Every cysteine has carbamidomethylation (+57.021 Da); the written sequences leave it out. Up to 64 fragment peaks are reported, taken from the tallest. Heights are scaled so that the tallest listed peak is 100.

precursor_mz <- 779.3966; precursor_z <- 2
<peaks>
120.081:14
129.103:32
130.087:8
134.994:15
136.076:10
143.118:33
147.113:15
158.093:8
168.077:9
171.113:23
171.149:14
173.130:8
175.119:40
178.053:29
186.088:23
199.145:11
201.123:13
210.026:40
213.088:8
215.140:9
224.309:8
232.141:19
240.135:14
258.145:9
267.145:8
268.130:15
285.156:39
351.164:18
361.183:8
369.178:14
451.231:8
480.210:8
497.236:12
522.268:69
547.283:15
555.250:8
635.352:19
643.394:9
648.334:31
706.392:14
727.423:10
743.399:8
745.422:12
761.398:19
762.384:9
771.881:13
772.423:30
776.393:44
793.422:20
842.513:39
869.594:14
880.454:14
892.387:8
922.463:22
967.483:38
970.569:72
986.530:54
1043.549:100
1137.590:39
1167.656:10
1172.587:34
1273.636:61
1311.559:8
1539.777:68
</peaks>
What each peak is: y1 +R at 175.119, y2 +G at 232.141, y3 +E at 361.183, y5 +SV at 547.283, y6 +T at 648.334, y7 +Q at 776.393, y9 +PI at 986.530, y10 +G at 1043.549, y11 +E at 1172.587, y12 +T at 1273.636, b2 +QG at 186.088, b3 +V at 285.156, b2-H2O at 168.077, b3-H2O at 267.145, b3-NH3 at 268.130, b4-NH3 at 369.178, b5-H2O at 497.236, a2 at 158.093, int VT-CO at 173.130, int VT at 201.123, int GVT-H2O at 240.135, int GVT at 258.145
Top hit: QGVTEGPIQTSVEGR - 99%
Molecular formula: C64H108N20O25 | Calculated mass: 1556.7794 Da | Error: -0.5 ppm | Matched intensity: 40% | Neutral mass: 1556.779 Da

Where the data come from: The study covers Chlamydomonas reinhardtii and Saccharomyces cerevisiae. Experimental condition: material: cell lysate; medium: full medium with 2% glucose; extract: GFP-Trap co-immunoprecipitation, on-bead tryptic digest. The peptides result from digestion with trypsin. Spectrometer: Q Exactive HF. Fragment peaks have been charge-reduced to 1+ wherever their charge could be determined.